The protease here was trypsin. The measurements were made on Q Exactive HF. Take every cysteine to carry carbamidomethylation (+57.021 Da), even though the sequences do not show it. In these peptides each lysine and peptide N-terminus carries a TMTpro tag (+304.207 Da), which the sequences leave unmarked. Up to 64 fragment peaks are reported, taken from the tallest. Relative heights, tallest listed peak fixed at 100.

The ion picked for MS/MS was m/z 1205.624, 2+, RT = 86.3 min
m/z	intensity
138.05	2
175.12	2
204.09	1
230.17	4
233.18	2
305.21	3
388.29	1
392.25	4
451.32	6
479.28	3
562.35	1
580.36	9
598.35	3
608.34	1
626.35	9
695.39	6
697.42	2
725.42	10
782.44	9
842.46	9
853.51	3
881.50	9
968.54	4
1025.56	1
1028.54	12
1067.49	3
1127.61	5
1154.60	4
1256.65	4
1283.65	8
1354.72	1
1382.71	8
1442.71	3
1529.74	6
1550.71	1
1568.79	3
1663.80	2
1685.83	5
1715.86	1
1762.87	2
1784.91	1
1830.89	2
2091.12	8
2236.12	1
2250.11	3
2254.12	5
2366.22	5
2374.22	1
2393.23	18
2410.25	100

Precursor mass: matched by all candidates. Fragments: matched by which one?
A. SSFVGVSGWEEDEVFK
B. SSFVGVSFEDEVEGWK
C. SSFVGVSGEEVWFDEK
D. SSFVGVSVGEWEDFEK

Option: C; peptide: SSFVGVSGEEVWFDEK. The number of matched b and y ions is 13 for A, 12 for B, 25 for C and 16 for D.

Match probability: 0.99
Peak labels: 2410.25 precursor | 1028.54 y_5 | 725.42 b_4 | 580.36 y_2 | 626.35 b_3 | 782.44 b_5 | 881.50 b_6 | 842.46 y_4 | 1283.65 b_10 | 1382.71 b_11 | 695.39 y_3 | 451.32 y_1 | 1529.74 y_10 | 1685.83 y_12 | 1127.61 y_6 | 968.54 b_7 | 392.25 b_1 | 1256.65 y_7 | 1154.60 b_9 | 479.28 b_2 | 305.21 intact tag | 598.35 a_3 | 1442.71 y_9 | 853.51 a_6 | 1568.79 b_12 | 697.42 a_4 | 1830.89 b_14 | 1784.91 y_13 | 1025.56 b_8 | 562.35 y_2-H2O | 1715.86 b_13 | 608.34 b_3-H2O | 1354.72 a_11